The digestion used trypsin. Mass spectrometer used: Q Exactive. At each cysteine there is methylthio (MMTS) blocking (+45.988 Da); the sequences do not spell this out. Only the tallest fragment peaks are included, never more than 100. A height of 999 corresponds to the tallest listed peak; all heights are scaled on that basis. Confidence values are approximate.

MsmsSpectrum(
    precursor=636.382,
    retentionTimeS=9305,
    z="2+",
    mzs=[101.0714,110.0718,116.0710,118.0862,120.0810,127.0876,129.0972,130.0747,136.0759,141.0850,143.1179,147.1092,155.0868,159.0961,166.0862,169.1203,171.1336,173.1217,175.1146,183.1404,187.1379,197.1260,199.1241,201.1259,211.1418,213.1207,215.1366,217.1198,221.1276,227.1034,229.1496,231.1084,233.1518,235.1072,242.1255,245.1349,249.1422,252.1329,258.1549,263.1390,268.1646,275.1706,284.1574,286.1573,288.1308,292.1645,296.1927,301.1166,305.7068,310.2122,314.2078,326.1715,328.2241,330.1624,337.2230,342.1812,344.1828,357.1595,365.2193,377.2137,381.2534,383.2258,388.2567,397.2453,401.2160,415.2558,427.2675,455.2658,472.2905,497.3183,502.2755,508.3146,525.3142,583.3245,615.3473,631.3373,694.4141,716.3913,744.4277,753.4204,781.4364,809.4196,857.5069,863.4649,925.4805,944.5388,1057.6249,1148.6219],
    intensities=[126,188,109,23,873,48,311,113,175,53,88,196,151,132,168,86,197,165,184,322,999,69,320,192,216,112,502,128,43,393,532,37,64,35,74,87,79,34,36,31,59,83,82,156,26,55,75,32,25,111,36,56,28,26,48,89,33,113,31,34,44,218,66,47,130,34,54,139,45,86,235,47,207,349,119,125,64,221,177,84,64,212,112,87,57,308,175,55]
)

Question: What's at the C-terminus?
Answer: It is lysine (K).

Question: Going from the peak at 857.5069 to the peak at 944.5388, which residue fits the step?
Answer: The difference is 87.0319, which corresponds to serine (S), residue mass 87.0320.

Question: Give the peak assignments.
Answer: 275.1706 = y3 | 388.2567 = y4 | 631.3373 = y6 | 744.4277 = y7 | 857.5069 = y8 | 944.5388 = y9 | 1057.6249 = y10 | 215.1366 = b2 | 328.2241 = b3 | 415.2558 = b4 | 201.1259 = y2-NH3 | 197.1260 = b2-H2O | 310.2122 = b3-H2O | 397.2453 = b4-H2O

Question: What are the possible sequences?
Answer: TLISLLENLGAK - 99%

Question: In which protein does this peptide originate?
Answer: UDP-N-acetylglucosamine 1-carboxyvinyltransferase (murA, A8FLR7), residues 52 to 63.

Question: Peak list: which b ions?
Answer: b2, b3 and b4.

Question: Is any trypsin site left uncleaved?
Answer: No.